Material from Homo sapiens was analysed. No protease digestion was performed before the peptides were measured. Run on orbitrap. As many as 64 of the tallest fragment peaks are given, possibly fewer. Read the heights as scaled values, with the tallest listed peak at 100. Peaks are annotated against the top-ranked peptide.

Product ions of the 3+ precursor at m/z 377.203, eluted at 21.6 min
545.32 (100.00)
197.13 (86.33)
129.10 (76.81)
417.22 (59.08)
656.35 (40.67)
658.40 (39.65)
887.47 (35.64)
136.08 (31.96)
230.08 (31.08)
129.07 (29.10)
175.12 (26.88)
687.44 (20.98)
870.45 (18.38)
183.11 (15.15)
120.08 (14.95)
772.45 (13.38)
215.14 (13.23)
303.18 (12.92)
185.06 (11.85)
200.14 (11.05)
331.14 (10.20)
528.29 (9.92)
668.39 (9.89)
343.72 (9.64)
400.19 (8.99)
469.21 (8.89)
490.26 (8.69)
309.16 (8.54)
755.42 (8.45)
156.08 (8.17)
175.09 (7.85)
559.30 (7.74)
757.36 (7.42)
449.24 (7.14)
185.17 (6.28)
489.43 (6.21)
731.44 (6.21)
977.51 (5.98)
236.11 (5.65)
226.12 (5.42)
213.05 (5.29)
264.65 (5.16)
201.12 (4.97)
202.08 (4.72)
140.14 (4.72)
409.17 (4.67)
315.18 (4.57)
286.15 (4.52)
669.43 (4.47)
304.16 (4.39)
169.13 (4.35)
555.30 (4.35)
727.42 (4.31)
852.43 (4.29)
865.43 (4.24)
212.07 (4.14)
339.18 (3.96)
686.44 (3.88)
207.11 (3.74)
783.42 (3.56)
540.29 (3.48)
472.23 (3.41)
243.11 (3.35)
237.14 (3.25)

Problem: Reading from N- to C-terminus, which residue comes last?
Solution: R, arginine.

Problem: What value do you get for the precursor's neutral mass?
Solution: Taking the proton mass 1.00728 off the m/z and then multiplying by 3 gives 1128.587 Da.

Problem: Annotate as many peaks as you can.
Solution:
mz,ion
175.12,y1 +R
303.18,y2 +Q
417.22,y3 +N
545.32,y4 +K
658.40,y5 +I
772.45,y6 +N
887.47,y7 +D
286.15,y2-NH3
400.19,y3-NH3
528.29,y4-NH3
264.65,y4-NH3^2+
755.42,y6-NH3
870.45,y7-NH3
215.14,a2

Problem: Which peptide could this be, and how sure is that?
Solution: EIDNIKNQR (prob. 0.99)

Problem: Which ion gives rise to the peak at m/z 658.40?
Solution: m/z 658.40 is labelled y5, which refers to the last 5 residues (IKNQR), charge 1+.

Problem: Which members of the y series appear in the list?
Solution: y1, y2, y3, y4, y5, y6 and y7.

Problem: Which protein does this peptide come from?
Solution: Keratin, type II cytoskeletal 7 (KRT7, P08729), residues 321 to 329.

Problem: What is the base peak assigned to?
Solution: m/z 545.32 corresponds to y4, i.e. the last 4 residues (KNQR), charge 1+.